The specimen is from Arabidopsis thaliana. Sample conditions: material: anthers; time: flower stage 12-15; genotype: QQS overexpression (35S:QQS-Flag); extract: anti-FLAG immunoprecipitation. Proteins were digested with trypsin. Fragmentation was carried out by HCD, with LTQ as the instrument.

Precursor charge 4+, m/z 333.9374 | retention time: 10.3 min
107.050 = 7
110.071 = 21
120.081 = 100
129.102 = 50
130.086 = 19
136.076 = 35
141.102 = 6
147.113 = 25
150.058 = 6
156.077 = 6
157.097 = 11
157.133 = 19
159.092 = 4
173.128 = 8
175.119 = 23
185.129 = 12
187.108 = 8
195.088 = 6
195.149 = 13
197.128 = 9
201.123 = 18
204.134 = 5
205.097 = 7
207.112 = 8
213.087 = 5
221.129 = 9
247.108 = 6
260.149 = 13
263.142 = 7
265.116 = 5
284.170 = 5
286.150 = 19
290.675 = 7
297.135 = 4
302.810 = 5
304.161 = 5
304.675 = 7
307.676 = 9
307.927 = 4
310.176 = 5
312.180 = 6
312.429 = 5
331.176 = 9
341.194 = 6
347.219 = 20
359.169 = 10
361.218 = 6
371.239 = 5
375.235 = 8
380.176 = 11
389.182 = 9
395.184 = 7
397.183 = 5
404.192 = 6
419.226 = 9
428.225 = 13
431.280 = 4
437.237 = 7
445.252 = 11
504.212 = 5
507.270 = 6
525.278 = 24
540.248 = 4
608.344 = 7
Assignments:
m/z 147.11: y1 +K
m/z 284.17: y2 +H
m/z 341.19: y3 +G
m/z 428.23: y4 +S
m/z 525.28: y5 +P
m/z 263.14: y5^2
m/z 312.18: y12^4
m/z 129.10: y1-H2O
m/z 130.09: y1-NH3
m/z 507.27: y5-H2O
m/z 157.10: a2
m/z 110.07: imm H
m/z 312.43: y12^4 isotope
Peptide call: SPAKPDVLPSGHK [probable, 90%]
Modifications: none; Chemical formula: C59H97N17O18; Theoretical neutral mass: 1331.7197 Da; Share of listed intensity explained: 26%; Cleavages seen: 6 of 12; Neutral mass: 1331.720 Da; Order taken from the database: P2-L8